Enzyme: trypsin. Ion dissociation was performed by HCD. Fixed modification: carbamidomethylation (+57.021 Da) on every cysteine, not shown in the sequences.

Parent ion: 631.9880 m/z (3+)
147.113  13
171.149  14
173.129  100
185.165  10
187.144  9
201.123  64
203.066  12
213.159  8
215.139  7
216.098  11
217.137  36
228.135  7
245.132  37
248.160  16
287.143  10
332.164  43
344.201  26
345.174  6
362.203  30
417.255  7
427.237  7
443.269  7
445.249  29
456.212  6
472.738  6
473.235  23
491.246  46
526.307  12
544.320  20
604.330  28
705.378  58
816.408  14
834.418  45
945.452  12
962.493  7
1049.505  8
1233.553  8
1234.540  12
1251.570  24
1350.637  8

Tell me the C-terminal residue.
Lysine, written K.

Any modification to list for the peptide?
No, there is none to report.

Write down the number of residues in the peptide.
It has 17 residues.

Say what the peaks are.
y1 +K (147.113), y2 +T (248.160), y3 +N (362.203), y4 +E (491.246), y5 +I (604.330), y6 +T (705.378), y7 +E (834.418), y9 +SQ (1049.505), y11 +SD (1251.570), y12 +V (1350.637), b2 +TV (201.123), b3 +M (332.164), b4 +I (445.249), b5 +V (544.320), y3-17 (345.174), y4-18 (473.235), y7-18 (816.408), y8-17 (945.452), y8-18^2+ (472.738), y11-18 (1233.553), y11-17 (1234.540), b4-18 (427.237), b5-18 (526.307), a2 (173.129), a4 (417.255), int(IV-28) (185.165), int(TI-28) (187.144), int(SD) (203.066), int(IV) (213.159), int(TI) (215.139), int(SQ) (216.098), int(MI-28) (217.137), int(MI) (245.132), int(VMI) (344.201), int(VMIV) (443.269)

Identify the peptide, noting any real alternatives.
TVMIVVSDSQETIENTK
Estimated confidence: almost certain

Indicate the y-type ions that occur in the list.
y1, y2, y3, y4, y5, y6, y7, y9, y11 and y12.